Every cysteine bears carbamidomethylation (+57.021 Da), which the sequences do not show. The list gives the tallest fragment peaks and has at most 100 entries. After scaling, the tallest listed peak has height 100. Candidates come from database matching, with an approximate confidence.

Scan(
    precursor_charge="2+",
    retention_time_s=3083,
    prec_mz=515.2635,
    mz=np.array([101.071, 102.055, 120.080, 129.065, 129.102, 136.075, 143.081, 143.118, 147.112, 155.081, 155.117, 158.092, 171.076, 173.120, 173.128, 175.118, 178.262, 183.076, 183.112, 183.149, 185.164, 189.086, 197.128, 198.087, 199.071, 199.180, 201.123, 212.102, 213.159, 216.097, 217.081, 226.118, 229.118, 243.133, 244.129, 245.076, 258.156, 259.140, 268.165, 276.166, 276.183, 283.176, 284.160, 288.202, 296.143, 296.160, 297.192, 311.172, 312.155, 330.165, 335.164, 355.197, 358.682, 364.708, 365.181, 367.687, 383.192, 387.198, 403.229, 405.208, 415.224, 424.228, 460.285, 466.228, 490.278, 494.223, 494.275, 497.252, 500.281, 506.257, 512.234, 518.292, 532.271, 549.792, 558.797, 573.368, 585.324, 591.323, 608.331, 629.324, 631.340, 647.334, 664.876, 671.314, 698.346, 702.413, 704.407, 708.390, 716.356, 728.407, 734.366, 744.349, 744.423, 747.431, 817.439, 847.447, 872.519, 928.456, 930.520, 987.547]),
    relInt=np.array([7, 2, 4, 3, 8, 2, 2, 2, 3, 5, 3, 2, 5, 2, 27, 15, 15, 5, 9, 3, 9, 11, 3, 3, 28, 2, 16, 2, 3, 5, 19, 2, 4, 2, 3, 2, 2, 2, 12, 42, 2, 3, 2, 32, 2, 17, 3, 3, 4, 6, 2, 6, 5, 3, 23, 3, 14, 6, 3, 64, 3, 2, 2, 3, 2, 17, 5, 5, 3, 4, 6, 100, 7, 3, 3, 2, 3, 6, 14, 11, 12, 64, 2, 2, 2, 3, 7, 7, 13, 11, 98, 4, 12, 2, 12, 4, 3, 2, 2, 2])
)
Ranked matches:
1. [Gln->pyro-Glu]-QALSEIETR - almost certain
Modifications: cyclisation to pyroglutamate on the N-terminus
Molecular formula: C43H72N12O17
Calculated mass: 1028.5138 Da
Mass error: -1.4 ppm
Matched intensity: 71%
Bonds covered: 7 of 8
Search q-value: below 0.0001
Stretches of unproven order: Q1-A2
Interpreted peaks:
518.292 → y4
734.366 → y6
405.208 → y3
647.334 → y5
276.166 → y2
199.071 → internal SE-H2O
173.128 → internal LS-CO
365.181 → b4-H2O
217.081 → internal SE
296.160 → b3
494.223 → b5-H2O
201.123 → internal LS
175.118 → y1
383.192 → b4
716.356 → y6-H2O
268.165 → a3
629.324 → y5-H2O
189.086 → internal SE-CO
183.112 → internal LS-H2O
101.071 → imm. Q
355.197 → a4
330.165 → internal LSE
512.234 → b5
387.198 → y3-H2O
183.076 → b2
155.081 → a2
358.682 → y6-H2O++
847.447 → y7
506.257 → prec-H2O++
312.155 → internal LSE-H2O
367.687 → y6++
415.224 → y7-H2O++
500.281 → y4-H2O
259.140 → y2-NH3
102.055 → imm. E
158.092 → y1-NH3
258.156 → y2-H2O
424.228 → y7++
243.133 → internal EI

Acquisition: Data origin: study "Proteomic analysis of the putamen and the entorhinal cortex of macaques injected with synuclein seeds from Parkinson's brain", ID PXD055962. Sample conditions: organism: Papio (baboon). Peptides were produced with trypsin as the protease. Instrument: Orbitrap Fusion Lumos (fragmentation by HCD).